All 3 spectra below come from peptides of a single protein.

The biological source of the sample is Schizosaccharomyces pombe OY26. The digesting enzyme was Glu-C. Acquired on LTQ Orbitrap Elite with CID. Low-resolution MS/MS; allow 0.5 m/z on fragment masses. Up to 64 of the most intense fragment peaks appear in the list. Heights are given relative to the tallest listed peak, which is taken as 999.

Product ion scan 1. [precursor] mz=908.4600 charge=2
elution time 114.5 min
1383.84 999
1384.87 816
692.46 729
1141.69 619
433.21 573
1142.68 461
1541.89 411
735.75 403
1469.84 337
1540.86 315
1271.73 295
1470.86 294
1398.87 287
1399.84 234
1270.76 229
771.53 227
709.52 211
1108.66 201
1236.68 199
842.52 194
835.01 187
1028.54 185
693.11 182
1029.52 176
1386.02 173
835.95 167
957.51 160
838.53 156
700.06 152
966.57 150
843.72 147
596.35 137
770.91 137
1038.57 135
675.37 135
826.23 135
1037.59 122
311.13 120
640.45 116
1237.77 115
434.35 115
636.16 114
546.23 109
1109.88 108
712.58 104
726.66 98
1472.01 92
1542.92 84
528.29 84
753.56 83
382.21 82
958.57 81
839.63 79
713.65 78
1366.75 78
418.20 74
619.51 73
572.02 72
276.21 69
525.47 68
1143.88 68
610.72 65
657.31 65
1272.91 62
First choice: FGLDPKLADAIEQAAQE (99%)
Explained peaks: 276.21 (y2), 418.20 (y4), 433.21 (b4), 434.35 (b4 isotope), 528.29 (y5-H2O), 546.23 (y5), 640.45 (b6-H2O), 657.31 (y6-H2O), 675.37 (y6), 692.46 (y13^2), 700.06 (b13^2), 735.75 (b14^2), 753.56 (b7-H2O), 771.53 (b7), 835.01 (y16^2 or b16^2), 842.52 (b8), 957.51 (b9 or y9-NH3), 1028.54 (b10 or y10-NH3), 1141.69 (b11), 1142.68 (b11 isotope), 1270.76 (b12), 1366.75 (y13-NH3), 1383.84 (y13), 1384.87 (y13 isotope), 1398.87 (b13), 1399.84 (b13 isotope), 1469.84 (b14), 1470.86 (b14 isotope), 1540.86 (b15)

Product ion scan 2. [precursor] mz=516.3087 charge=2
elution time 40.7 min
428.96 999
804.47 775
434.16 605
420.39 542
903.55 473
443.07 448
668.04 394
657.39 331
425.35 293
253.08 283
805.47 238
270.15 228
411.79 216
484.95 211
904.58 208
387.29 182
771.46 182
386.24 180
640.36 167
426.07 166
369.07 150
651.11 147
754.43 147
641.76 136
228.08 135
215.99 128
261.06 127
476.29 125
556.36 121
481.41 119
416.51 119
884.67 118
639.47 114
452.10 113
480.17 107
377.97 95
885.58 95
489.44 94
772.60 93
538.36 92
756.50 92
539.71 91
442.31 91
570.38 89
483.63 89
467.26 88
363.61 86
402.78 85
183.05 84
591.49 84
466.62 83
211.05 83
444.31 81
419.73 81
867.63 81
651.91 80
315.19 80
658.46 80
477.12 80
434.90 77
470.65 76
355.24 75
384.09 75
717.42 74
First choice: KVSKLTNIE (99%)
Explained peaks: 211.05 (b2-NH3), 228.08 (b2), 261.06 (y2), 315.19 (b3), 402.78 (y7^2), 425.35 (b4-H2O), 443.07 (b4 or b8^2), 476.29 (y4), 538.36 (b5-H2O), 556.36 (b5), 639.47 (b6-H2O), 640.36 (b6-NH3), 657.39 (b6), 658.46 (b6 isotope), 717.42 (y6), 754.43 (b7-NH3), 771.46 (b7), 772.60 (b7 isotope), 804.47 (y7), 805.47 (y7 isotope), 884.67 (b8), 903.55 (y8), 904.58 (y8 isotope)

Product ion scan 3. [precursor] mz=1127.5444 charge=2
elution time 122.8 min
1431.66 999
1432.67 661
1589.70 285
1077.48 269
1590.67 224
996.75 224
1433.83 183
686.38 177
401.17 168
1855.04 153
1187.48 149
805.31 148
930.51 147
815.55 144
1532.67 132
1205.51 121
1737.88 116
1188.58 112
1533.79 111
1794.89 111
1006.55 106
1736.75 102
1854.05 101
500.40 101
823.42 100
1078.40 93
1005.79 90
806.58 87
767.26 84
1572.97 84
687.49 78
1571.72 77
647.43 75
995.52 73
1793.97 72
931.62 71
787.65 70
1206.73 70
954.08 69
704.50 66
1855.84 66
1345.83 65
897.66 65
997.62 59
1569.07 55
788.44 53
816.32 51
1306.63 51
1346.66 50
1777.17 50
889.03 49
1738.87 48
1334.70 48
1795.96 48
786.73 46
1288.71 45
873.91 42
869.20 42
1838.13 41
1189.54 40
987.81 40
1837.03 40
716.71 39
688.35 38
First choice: FVTLGFGTPEQFDEWVRPE (99%)
Explained peaks: 401.17 (y3), 500.40 (y4 or b5-H2O), 647.43 (b6-H2O), 686.38 (y5), 687.49 (y5 isotope), 704.50 (b7-H2O), 767.26 (y12^2), 805.31 (b8-H2O), 815.55 (y6), 823.42 (b8), 930.51 (y7), 931.62 (y7 isotope), 954.08 (y16^2), 995.52 (y17-H2O^2), 1077.48 (y8), 1078.40 (y8 isotope), 1187.48 (y9-H2O), 1188.58 (y9-H2O isotope), 1205.51 (y9), 1306.63 (b12-H2O), 1334.70 (y10), 1431.66 (y11), 1432.67 (y11 isotope), 1532.67 (y12), 1533.79 (y12 isotope), 1571.72 (y13-H2O), 1589.70 (y13), 1590.67 (y13 isotope), 1736.75 (y14), 1737.88 (y14 isotope), 1854.05 (b16)

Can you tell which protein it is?
Fumarate hydratase, mitochondrial (fum1, O94552).

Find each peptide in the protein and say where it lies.
FGLDPKLADAIEQAAQE (118-134), KVSKLTNIE (304-312), FVTLGFGTPEQFDEWVRPE (494-512).

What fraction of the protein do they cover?
45 of 520 residues covered (9%).